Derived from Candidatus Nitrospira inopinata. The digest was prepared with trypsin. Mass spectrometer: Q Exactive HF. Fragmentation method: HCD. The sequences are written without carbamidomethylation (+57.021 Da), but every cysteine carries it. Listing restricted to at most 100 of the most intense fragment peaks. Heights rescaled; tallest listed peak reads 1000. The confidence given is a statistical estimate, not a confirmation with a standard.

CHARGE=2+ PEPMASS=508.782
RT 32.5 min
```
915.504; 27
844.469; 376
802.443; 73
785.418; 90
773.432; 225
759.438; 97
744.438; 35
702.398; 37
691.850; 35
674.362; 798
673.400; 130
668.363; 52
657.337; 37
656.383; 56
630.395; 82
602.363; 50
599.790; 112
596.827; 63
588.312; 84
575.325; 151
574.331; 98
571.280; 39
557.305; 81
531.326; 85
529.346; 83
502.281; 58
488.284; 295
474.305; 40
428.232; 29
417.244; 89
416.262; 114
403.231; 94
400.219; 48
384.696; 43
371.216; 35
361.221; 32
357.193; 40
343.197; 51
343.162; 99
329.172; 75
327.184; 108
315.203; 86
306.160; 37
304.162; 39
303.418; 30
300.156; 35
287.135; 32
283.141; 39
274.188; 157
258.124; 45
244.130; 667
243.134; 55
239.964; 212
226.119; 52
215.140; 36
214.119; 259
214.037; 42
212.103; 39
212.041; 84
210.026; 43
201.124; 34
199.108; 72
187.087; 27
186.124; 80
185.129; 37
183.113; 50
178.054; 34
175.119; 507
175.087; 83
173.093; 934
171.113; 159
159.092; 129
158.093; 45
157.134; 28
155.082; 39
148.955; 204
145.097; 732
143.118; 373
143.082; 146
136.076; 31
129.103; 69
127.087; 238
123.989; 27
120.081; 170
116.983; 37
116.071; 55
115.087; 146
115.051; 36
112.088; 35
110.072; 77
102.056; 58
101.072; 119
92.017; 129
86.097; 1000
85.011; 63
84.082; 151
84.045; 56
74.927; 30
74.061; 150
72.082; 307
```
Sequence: TAAVWALER 99%
Modifications: none; Elemental formula: C46H73N13O13; Theoretical neutral mass: 1015.5451 Da; Organism: Candidatus Nitrospira; Neutral mass: 1015.549 Da
Explained peaks: 175.119 = y1+ +R, 304.162 = y2+ +E, 417.244 = y3+ +L, 488.284 = y4+ +A, 674.362 = y5+ +W, 773.432 = y6+ +V, 844.469 = y7+ +A, 915.504 = y8+ +A, 173.093 = b2+ +TA, 244.130 = b3+ +A, 343.197 = b4+ +V, 158.093 = y1-NH3+, 287.135 = y2-NH3+, 400.219 = y3-NH3+, 657.337 = y5-NH3+, 329.172 = y5-NH3++, 155.082 = b2-H2O+, 226.119 = b3-H2O+, 74.061 = a1+, 145.097 = a2+, 315.203 = a4+, 115.087 = int(AA-CO), 143.082 = int(AA), 143.118 = int(AV-CO), 157.134 = int(AL-CO), 171.113 = int(AV), 185.129 = int(AL), 215.140 = int(LE-CO), 243.134 = int(LE), 258.124 = int(WA), 357.193 = int(AVW), 428.232 = int(AAVW), 72.082 = imm V, 84.045 = imm E-H2O, 86.097 = imm L/I, 102.056 = imm E, 112.088 = imm R-NH3, 159.092 = imm W